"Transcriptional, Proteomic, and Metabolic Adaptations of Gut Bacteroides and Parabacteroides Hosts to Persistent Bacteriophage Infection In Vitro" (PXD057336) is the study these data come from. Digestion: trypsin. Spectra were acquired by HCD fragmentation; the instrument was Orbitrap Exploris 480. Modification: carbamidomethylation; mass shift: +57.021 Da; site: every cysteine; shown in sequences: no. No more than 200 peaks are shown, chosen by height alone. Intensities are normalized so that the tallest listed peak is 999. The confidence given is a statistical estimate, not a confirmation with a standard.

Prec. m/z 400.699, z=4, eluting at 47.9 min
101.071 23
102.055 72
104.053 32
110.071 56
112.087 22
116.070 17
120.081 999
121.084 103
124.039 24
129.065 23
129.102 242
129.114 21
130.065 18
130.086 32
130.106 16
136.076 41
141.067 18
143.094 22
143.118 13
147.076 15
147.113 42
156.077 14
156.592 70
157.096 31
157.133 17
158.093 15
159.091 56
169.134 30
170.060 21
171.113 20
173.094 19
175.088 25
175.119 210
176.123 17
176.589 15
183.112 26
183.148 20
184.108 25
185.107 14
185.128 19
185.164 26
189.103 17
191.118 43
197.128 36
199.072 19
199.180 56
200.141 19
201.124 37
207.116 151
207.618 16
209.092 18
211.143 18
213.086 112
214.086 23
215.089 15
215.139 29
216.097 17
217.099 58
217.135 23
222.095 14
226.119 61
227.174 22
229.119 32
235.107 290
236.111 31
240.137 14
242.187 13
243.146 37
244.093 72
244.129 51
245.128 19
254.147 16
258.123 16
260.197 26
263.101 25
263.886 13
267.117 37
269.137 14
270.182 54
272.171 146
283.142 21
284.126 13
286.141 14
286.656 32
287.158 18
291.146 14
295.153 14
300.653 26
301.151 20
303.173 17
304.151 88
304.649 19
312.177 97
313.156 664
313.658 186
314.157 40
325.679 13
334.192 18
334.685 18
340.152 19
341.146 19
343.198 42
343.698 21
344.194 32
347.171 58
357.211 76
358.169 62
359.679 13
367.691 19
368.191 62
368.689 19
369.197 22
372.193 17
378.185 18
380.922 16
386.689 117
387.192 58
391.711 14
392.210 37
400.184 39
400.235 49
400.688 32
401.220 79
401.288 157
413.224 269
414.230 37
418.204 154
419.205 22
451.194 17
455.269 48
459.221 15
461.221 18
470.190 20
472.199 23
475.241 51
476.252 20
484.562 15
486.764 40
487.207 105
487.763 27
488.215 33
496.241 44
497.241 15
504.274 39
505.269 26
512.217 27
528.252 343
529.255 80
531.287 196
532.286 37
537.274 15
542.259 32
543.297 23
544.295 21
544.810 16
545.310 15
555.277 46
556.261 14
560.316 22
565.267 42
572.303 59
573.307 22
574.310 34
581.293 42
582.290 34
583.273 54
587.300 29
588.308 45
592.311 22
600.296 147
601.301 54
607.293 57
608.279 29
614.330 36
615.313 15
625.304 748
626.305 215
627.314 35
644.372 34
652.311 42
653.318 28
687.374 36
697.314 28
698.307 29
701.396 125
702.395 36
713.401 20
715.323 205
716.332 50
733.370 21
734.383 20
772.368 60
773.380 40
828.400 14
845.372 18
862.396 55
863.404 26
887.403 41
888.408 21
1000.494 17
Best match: IDKNEIDFPDTHR
Posterior probability: 0.99
Also possible: none
Modified residues: none | Molecular formula: C69H106N20O24 | Share of listed intensity explained: 57% | Bonds covered: 12 of 12 | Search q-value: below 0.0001
Marked peaks: 102.06: immonium E, 110.07: immonium H, 112.09: immonium R-NH3, 120.08: immonium F, 121.08: immonium F+i, 129.11: immonium R, 156.59: y2^2, 158.09: y1-NH3, 175.12: y1, 176.12: y1+i, 201.12: a2, 207.12: y3^2, 207.62: y3^2+i, 213.09: internal PD, 214.09: internal PD+i, 216.10: internal NE-CO, 217.14: internal FP-CO, 229.12: b2, 235.11: internal DF-CO, 236.11: internal DF-CO+i, 243.15: internal KN, 244.09: internal NE, 244.13: internal DK, 245.13: internal FP, 263.10: internal DF, 295.15: y2-NH3, 300.65: b5^2, 304.15: y5-H2O^2, 312.18: y2, 313.16: y5^2, 313.66: y5^2+i, 314.16: y5^2+2i, 357.21: b3, 358.17: internal DKN, 386.69: y6^2, 387.19: y6^2+i, 413.22: y3, 414.23: y3+i, 451.19: internal PDTH, 472.20: internal NEID, 496.24: y12^3, 528.25: y4, 529.26: y4+i, 556.26: y9-H2O^2, 565.27: y9^2, 572.30: a5, 573.31: a5+i, 583.27: b5-NH3, 600.30: b5, 601.30: b5+i, 607.29: y5-H2O, 608.28: y5-NH3, 625.30: y5, 626.31: y5+i, 627.31: y5+2i, 772.37: y6, 828.40: b7, 887.40: y7, 888.41: y7+i, 1000.49: y8
Looks chimeric with: VGILAGDR (2+, m/z 400.73): 157.10: b2, 270.18: b3, 418.20: y4, 531.29: y5, 644.37: y6, 701.40: y7